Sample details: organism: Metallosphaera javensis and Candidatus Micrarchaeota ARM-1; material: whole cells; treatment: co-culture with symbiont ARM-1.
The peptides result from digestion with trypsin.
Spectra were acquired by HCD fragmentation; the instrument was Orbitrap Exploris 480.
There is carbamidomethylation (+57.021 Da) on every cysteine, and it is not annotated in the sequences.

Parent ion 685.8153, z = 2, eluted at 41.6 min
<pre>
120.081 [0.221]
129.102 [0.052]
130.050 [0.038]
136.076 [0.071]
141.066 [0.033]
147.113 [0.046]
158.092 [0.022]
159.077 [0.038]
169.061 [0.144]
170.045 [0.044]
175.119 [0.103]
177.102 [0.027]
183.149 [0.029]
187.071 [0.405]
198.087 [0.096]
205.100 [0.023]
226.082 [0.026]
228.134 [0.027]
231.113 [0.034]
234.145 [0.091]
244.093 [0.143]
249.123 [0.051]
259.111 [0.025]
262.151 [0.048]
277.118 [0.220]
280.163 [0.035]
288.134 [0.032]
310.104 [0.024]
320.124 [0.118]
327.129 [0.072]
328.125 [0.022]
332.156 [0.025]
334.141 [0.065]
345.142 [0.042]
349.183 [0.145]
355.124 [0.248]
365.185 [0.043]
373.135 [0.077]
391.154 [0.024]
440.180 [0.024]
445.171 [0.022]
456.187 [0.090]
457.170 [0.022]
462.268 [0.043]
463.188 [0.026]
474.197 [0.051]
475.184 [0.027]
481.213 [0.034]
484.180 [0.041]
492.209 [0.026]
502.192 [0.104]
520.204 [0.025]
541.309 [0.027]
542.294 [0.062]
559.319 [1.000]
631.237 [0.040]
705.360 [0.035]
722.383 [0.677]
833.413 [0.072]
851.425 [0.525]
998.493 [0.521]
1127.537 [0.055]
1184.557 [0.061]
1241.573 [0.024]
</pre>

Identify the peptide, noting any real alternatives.
EGGEFEYPISSR
Est. probability: 99%

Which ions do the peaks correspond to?
559.319  y_5
722.383  y_6
851.425  y_7
998.493  y_8
187.071  b_2
355.124  b_4-H2O
120.081  imm(F)
277.118  internal EF
349.183  y_3
169.061  b_2-H2O
244.093  b_3
502.192  b_5-H2O
175.119  y_1
373.135  b_4
833.413  y_7-H2O
136.076  imm(Y)
334.141  internal GEF
542.294  y_5-NH3
1184.557  y_10
1127.537  y_9
249.123  internal EF-CO
262.151  y_2
462.268  y_4
345.142  a_4
631.237  b_6-H2O
159.077  a_2
705.360  y_6-NH3
541.309  y_5-H2O
226.082  b_3-H2O
492.209  a_5
520.204  b_5
332.156  y_3-NH3
1241.573  y_11
440.180  internal FEY
158.092  y_1-NH3

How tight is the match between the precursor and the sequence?
Calculated m/z 685.8148 implies an error of +0.8 ppm.